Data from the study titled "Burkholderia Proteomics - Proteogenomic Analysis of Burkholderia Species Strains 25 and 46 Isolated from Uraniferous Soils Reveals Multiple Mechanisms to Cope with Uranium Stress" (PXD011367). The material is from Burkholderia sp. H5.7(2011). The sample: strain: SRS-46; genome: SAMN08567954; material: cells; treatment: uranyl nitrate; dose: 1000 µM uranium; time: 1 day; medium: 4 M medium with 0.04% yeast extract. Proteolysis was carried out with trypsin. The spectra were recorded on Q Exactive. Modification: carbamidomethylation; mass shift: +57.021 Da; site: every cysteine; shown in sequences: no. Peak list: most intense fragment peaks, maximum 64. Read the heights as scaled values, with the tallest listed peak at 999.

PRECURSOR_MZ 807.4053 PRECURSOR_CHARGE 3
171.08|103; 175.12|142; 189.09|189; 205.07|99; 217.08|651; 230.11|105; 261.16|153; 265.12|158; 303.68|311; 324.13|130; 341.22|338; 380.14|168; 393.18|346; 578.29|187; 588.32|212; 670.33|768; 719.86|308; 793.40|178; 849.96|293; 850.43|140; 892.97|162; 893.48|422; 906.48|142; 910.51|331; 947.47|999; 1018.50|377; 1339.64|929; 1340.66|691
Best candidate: SEYTQLLFVPSHAPFDLWNR - near certain
Modifications: none; Elemental formula: C114H162N28O31; Theoretical neutral mass: 2419.1961 Da; Precursor mass error: -0.8 ppm; Share of listed intensity explained: 71%; Precursor neutral mass: 2419.194 Da; Residues whose order the peaks leave open: S1-E2, T4-Q5, P10-S11, F15-D16, L17-N19
Peak identities:
947.47: y7+
1339.64: y11+
670.33: y11++
217.08: b2+
1018.50: y8+
393.18: PSHA internal
719.86: y12++
849.96: y14++
588.32: y4+
189.09: a2+
578.29: y9++
793.40: y13++
380.14: b3+
265.12: YT internal
261.16: LF internal
175.12: y1+
906.48: y15++
850.43: y6+
230.11: TQ internal